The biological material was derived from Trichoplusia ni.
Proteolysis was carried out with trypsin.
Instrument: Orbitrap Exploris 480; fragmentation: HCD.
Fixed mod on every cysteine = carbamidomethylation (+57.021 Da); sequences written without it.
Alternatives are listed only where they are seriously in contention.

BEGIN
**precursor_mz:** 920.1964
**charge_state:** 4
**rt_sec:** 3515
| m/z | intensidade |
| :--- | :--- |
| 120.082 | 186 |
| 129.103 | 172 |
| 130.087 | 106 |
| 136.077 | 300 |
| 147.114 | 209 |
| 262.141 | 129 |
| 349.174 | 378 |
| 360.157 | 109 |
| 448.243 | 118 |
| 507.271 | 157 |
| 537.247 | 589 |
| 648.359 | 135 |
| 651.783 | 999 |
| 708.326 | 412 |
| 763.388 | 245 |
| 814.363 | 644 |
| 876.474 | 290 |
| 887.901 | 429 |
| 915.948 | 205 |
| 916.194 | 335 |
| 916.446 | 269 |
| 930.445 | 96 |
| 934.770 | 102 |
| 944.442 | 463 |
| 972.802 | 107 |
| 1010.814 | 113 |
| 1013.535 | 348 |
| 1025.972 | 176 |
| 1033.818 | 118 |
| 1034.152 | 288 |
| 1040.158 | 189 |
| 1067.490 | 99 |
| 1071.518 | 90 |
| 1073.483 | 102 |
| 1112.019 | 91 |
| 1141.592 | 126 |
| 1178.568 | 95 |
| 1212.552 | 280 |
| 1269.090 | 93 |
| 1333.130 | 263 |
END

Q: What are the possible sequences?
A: RRQEEGMADNDLPDFIYTASNLQHIDSIVSDK
Probability: 99%
Lower-ranked matches: none close

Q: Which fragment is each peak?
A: 120.082 Imm-F; 129.103 y1-H2O; 130.087 y1-NH3; 136.077 Imm-Y; 147.114 y1; 262.141 y2; 349.174 y3; 360.157 int(PDF); 448.243 y4; 507.271 y9^2; 537.247 b9^2; 648.359 y6; 651.783 b11^2; 708.326 b12^2; 763.388 y7; 814.363 b14^2; 876.474 y8; 887.901 b15^2; 915.948 parent-NH3^4; 916.194 parent-NH3^4 M+1; 916.446 parent-NH3^4 M+2; 934.770 b24^3; 944.442 b16^2; 1010.814 b26^3; 1013.535 y9; 1025.972 b17^2; 1067.490 b18-H2O^2; 1073.483 b9; 1112.019 b19^2; 1141.592 y10; 1212.552 b21^2; 1269.090 b22^2; 1333.130 b23^2

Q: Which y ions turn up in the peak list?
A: y1, y2, y3, y4, y6, y7, y8, y9 and y10.

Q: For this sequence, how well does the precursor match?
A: m/z calculated: 920.1930. Resulting error: +3.7 ppm.

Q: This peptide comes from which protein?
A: ATPase family AAA domain-containing protein 2-like isoform X1 (LOC113497829, A0A7E5VYJ1), residues 1062 to 1093.